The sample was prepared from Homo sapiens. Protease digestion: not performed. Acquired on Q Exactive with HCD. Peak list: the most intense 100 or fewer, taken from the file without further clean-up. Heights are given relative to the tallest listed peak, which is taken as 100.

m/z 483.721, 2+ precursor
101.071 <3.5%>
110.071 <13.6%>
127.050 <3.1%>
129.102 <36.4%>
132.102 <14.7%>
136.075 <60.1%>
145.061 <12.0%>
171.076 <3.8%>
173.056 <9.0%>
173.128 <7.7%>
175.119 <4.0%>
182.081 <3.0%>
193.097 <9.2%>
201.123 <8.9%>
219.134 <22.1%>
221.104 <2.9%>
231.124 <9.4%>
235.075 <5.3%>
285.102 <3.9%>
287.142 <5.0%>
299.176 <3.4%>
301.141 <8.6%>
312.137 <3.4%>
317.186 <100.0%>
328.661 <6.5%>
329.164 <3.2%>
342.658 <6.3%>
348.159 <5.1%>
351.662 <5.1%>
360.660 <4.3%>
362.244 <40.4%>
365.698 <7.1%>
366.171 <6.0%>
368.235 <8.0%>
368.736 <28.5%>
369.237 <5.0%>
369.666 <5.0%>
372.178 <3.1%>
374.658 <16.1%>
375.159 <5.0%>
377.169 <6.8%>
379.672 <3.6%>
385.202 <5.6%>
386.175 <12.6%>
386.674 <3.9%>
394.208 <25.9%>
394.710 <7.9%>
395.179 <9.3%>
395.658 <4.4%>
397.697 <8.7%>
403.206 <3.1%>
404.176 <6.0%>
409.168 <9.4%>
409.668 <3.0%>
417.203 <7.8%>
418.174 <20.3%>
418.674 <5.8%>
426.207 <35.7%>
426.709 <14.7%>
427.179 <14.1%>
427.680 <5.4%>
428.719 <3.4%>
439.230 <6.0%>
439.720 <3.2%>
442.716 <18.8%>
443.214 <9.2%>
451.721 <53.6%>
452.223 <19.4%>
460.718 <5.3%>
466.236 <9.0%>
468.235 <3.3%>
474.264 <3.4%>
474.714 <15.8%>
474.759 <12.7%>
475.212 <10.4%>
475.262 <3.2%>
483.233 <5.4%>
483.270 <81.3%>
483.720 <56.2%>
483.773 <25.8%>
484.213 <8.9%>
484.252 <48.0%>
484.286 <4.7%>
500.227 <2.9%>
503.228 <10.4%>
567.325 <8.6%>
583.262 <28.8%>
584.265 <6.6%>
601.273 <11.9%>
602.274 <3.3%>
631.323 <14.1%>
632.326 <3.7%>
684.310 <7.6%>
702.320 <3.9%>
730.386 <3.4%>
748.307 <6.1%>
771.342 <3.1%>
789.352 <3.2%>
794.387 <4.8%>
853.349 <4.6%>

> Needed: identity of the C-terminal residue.
Leucine or isoleucine (L/I).

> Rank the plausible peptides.
DGYKHM(ox)SL
Certainty: high, 99%

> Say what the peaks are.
{"132.102": "y1+", "219.134": "y2+", "366.171": "y3+", "503.228": "y4+", "631.323": "y5+", "794.387": "y6+", "397.697": "y6++", "426.207": "y7++", "173.056": "b2+", "601.273": "b5+", "301.141": "b5++", "748.307": "b6+", "374.658": "b6++", "418.174": "b7++", "201.123": "y2-H2O+", "348.159": "y3-H2O+", "439.230": "y4-CH4SO+", "567.325": "y5-CH4SO+", "730.386": "y6-CH4SO+", "365.698": "y6-CH4SO++", "394.208": "y7-CH4SO++", "417.203": "y7-H2O++", "583.262": "b5-H2O+", "684.310": "b6-CH4SO+", "771.342": "b7-CH4SO+", "409.168": "b7-H2O++", "145.061": "a2+", "451.721": "precursor-CH4SO++", "474.714": "precursor-H2O++", "483.720": "precursor++", "500.227": "internal-KHM(ox)S", "110.071": "imm(H)", "136.075": "imm(Y)", "375.159": "b6++ 13C", "394.710": "y7-CH4SO++ 13C", "409.668": "b7-H2O++ 13C", "418.674": "b7++ 13C", "426.709": "y7++ 13C", "452.223": "precursor-CH4SO++ 13C", "475.212": "precursor-H2O++ 13C", "584.265": "b5-H2O+ 13C", "602.274": "b5+ 13C", "632.326": "y5+ 13C"}

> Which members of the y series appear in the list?
y1, y2, y3, y4, y5, y6 and y7.

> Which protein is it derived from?
Alpha-galactosidase A (GLA, P06280), residues 182 to 189.

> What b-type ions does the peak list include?
b2, b5, b6 and b7.